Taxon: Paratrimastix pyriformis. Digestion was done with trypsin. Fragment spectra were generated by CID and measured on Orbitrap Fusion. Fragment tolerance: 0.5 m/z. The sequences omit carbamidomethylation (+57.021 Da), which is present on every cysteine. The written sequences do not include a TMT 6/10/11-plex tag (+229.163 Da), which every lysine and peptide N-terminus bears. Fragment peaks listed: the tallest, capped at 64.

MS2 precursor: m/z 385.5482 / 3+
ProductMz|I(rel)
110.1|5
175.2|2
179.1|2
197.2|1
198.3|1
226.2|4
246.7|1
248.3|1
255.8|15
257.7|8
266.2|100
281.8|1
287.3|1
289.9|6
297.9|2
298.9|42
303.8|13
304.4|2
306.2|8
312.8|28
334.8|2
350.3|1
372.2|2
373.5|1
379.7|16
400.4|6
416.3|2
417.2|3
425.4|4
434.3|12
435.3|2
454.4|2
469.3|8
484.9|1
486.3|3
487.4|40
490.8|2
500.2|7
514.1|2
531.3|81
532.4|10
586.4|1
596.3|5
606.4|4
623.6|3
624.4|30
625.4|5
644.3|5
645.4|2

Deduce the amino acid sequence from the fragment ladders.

The neutral mass calculated from the precursor m/z 385.5482 and charge 3+ is 1153.623 Da.

With water plus a proton (19.018) as the starting point, the y ladder from the C-terminus reads:
y1 175.2: +156.2 = R
y2 306.2: +131.0 = M
y3 434.3: +128.1 = Q
y4 531.3: +97.0 = P
The gap from the last y ion to the whole peptide (MH+) is 623.3, which corresponds to an unassigned stretch

The b ions, taken from the N-terminus, build up from a proton (1.007):
b2 400.4: +399.4 = a gap, perhaps A + V, or G + L/I, after taking off the terminal +229.16
b3 487.4: +87.0 = S
b4 624.4: +137.0 = H

Result: [399.4]SHPQMR, incomplete where a mass is shown.

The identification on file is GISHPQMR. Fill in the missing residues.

The gap of 399.4 is [TMT6plex]-GI, calculated 399.268.
Total: 1153.623 Da calculated, 1153.623 Da from the precursor.

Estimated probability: 0.99
Marked peaks: 266.2 y4 2+ | 531.3 y4 | 487.4 b3 | 624.4 b4 | 312.8 b4 2+ | 379.7 precursor-H2O 3+ | 303.8 b4-H2O 2+ | 434.3 y3 | 532.4 y4 M+1 | 469.3 b3-H2O | 306.2 y2 | 400.4 b2 | 625.4 b4 M+1 | 110.1 Imm-H | 606.4 b4-H2O | 425.4 b6 2+ | 417.2 y3-NH3 | 490.8 b7 2+ | 334.8 y5 2+ | 175.2 y1 | 435.3 y3 M+1